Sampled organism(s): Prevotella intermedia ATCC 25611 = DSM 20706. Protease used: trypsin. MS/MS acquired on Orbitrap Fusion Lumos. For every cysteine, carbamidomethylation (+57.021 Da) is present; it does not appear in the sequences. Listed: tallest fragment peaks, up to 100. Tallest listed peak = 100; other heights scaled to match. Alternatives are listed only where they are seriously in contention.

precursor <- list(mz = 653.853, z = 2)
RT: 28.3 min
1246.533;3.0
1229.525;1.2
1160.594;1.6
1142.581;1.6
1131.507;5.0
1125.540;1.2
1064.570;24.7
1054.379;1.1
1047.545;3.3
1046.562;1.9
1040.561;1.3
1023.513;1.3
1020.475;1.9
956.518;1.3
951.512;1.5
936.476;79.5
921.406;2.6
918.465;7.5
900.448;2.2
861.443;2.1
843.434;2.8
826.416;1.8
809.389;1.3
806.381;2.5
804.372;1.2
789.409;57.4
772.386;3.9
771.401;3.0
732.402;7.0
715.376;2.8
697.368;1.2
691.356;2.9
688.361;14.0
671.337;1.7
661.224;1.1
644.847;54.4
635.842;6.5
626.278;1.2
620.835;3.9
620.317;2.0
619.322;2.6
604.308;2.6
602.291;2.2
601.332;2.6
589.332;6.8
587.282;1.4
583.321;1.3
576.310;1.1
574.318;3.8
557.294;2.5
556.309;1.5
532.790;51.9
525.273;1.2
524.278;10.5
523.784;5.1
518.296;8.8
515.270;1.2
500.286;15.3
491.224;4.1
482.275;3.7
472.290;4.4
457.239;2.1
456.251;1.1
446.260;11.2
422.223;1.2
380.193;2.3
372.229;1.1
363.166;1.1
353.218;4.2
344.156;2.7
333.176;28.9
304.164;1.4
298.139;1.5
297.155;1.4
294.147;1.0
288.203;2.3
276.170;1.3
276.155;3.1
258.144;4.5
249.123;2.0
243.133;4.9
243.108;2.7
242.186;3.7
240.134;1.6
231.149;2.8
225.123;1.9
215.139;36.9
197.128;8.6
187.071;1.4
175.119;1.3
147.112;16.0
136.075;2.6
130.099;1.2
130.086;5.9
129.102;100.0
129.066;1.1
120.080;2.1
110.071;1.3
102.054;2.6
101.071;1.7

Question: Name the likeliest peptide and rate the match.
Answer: EIKFTNQIGEK - confident, 99%

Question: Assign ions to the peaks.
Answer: {"y1-H2O": 129.102, "y8": 936.476, "y7": 789.409, "p-H2O++": 644.847, "y9++": 532.790, "a2": 215.139, "y3": 333.176, "y9": 1064.570, "y1": 147.112, "b4-H2O": 500.286, "y6": 688.361, "y4": 446.260, "y9-NH3++": 524.278, "b4": 518.296, "y8-H2O": 918.465, "y10++": 589.332, "y1-NH3": 130.086, "y9-H2O++": 523.784, "b2": 243.133, "y2-H2O": 258.144, "b3-H2O": 353.218, "internal FTNQ": 491.224, "y7-NH3": 772.386, "y5": 574.318, "internal IK": 242.186, "y9-NH3": 1047.545, "y2": 276.155, "y7-H2O": 771.401, "b7-H2O": 843.434, "b6-H2O": 715.376, "internal TNQ": 344.156, "internal NQ": 243.108, "a1": 102.054, "b5-H2O": 601.332, "y5-NH3": 557.294, "internal TNQI": 457.239, "b7": 861.443, "imm(F)": 120.080, "internal FT": 249.123, "b2-H2O": 225.123, "y9-H2O": 1046.562, "imm(Q)": 101.071, "y6-NH3": 671.337, "b10-H2O": 1142.581, "b10": 1160.594, "y5-H2O": 556.309, "internal GE": 187.071, "internal KF": 276.170, "b8-H2O": 956.518, "b7-H2O++": 422.223, "internal FTN": 363.166}